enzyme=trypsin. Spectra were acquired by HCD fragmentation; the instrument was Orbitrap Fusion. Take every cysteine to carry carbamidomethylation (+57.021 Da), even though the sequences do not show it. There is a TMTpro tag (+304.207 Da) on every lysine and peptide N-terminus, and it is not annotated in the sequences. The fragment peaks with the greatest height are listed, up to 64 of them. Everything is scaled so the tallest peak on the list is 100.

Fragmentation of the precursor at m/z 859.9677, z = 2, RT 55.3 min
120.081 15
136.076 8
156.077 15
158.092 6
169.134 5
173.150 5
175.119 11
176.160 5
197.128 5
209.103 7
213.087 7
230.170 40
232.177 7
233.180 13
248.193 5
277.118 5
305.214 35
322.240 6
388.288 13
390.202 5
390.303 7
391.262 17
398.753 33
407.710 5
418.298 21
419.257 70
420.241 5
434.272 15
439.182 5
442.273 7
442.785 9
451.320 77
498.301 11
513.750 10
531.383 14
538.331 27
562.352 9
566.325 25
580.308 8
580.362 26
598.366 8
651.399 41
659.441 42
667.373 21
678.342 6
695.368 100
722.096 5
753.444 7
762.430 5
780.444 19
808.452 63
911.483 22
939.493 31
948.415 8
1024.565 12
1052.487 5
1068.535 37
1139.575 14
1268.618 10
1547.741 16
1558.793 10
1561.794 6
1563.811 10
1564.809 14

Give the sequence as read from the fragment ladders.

The precursor m/z of 859.9677 at charge 2+ translates to a neutral mass of 1717.921 Da.

The y ions, taken from the C-terminus, build up from water plus a proton (19.018):
y1 451.320: +432.302 = K(+304.21)
y2 580.362: +129.042 = E
y3 651.399: +71.037 = A
y4 780.444: +129.045 = E
y5 911.483: +131.039 = M
y6 1024.565: +113.082 = L/I
Spacing between the final y ion and MH+: 694.36 = a gap (residues unknown)

Start at 1.007 (a proton) and follow the b series from the N-terminus:
b1 419.257: +418.250 = N with the terminal +304.21
b2 566.325: +147.068 = F
b3 695.368: +129.043 = E
b4 808.452: +113.084 = L/I
b5 939.493: +131.041 = M
b6 1068.535: +129.042 = E
b7 1139.575: +71.040 = A
b8 1268.618: +129.043 = E
The last b ion falls 432.30 short of MH+ minus water, which corresponds to K(+304.21)

Result: NFELMEAEK, 1717.921 Da (calculated). Telling L from I takes more than these masses.

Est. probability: 99%
Interpreted peaks: 451.32 [y1+] | 580.36 [y2+] | 651.40 [y3+] | 780.44 [y4+] | 911.48 [y5+] | 1024.57 [y6+] | 419.26 [b1+] | 566.33 [b2+] | 695.37 [b3+] | 808.45 [b4+] | 939.49 [b5+] | 1068.54 [b6+] | 1139.58 [b7+] | 1268.62 [b8+] | 562.35 [y2-H2O+] | 762.43 [y4-H2O+] | 678.34 [b3-NH3+] | 391.26 [a1+] | 538.33 [a2+] | 667.37 [a3+] | 277.12 [internal-FE] | 390.20 [internal-FEL] | 120.08 [F immonium] | 305.21 [tag ion]